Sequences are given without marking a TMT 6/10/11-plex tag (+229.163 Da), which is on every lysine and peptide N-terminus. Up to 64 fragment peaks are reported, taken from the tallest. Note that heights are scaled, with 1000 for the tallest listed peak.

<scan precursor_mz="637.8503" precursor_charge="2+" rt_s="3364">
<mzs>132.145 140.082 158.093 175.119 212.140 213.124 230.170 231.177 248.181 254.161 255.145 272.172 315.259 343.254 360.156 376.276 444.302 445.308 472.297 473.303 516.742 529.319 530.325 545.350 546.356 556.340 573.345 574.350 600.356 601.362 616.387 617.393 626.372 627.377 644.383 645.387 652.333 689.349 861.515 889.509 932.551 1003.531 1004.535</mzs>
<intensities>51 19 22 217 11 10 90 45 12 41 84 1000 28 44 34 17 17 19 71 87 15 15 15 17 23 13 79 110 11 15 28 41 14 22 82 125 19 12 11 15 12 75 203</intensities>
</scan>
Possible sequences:
- LETAPFDPR (0.99)
PTMs: only the fixed ones | Error: -0.7 ppm | Backbone bonds with an ion: 6 of 8 | Measured neutral mass: 1273.686 Da
Annotation: y1-NH3 (158.093), y1 (175.119), tag ion (230.170), y2-H2O (254.161), y2-NH3 (255.145), y2 (272.172), a1 (315.259), b1 (343.254), internal PFD (360.156), a2 (444.302), b2 (472.297), a3 (545.350), b3 (573.345), a4 (616.387), b4-H2O (626.372), b4 (644.383), b7 (1003.531)

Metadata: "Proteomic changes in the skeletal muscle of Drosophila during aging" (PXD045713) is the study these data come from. The sample is from Drosophila melanogaster. Sample details: run type: fraction series; strain: w1118; material: thorax (skeletal muscle), male; mixed conditions: age 1 week and 8 weeks; fraction: 15. Digested with trypsin. Precursors were fragmented using HCD; instrument: Orbitrap Fusion.